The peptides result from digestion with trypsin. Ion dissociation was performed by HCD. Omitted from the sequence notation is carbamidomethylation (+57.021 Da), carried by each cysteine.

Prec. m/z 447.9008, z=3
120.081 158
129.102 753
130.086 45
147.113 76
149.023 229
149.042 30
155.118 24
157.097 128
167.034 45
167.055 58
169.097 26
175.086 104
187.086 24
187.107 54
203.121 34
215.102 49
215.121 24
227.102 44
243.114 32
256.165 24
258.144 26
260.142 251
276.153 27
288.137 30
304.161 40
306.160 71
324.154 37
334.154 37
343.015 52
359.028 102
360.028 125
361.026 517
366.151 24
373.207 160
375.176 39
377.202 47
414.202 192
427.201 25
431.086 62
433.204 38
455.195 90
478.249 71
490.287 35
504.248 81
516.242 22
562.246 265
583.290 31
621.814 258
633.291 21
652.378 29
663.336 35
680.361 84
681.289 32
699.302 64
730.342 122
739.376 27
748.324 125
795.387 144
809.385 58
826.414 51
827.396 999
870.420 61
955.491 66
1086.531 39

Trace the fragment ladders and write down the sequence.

The precursor, m/z 447.9008 with charge state 3+, has neutral mass 1340.681 Da.

In the y series, reading runs from the C-terminus and begins at water plus a proton (19.018):
y1 147.113: +128.095 = K
y2 276.153: +129.040 = a mass that would fit E
y3 373.207: +97.054 = P
y4 504.248: +131.041 = M
y5 633.291: +129.043 = E
y6 730.342: +97.051 = P
y7 827.396: +97.054 = P
y8 955.491: +128.095 = K
y9 1086.531: +131.040 = M
Step from the last y ion to MH+: 255.16 = a gap consistent with R + V

b ladder (N-terminus first), start = proton (1.007):
b 157.097: +156.090 = a gap consistent with R, or G + V
b 256.165: +99.068 = V

Sequence with mass gaps: {156.090}VMKPPEMP{129.040}K.

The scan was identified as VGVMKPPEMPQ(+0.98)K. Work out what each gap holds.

Gap 156.090 -> VG (156.090)
Gap 129.040 -> Q(+0.98) (129.043)
Whole peptide: calculated 1340.683 Da, measured 1340.681.

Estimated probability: 99%
Ion assignments:
| m/z | ion |
|---|---|
| 129.102 | a(2) |
| 130.086 | y(1)-NH3 |
| 147.113 | y(1) |
| 157.097 | b(2) |
| 187.107 | y(3)(2+) |
| 227.102 | int(PE) |
| 256.165 | b(3) |
| 258.144 | y(2)-H2O |
| 260.142 | int(MK) |
| 276.153 | y(2) |
| 288.137 | int(GVM) |
| 324.154 | int(PPE) |
| 373.207 | y(3) |
| 414.202 | y(7)(2+) |
| 455.195 | int(PPEM) |
| 478.249 | y(8)(2+) |
| 504.248 | y(4) |
| 621.814 | y(11)(2+) |
| 633.291 | y(5) |
| 681.289 | int(PPEMPQ(+0.98)) |
| 730.342 | y(6) |
| 809.385 | y(7)-H2O |
| 827.396 | y(7) |
| 955.491 | y(8) |
| 1086.531 | y(9) |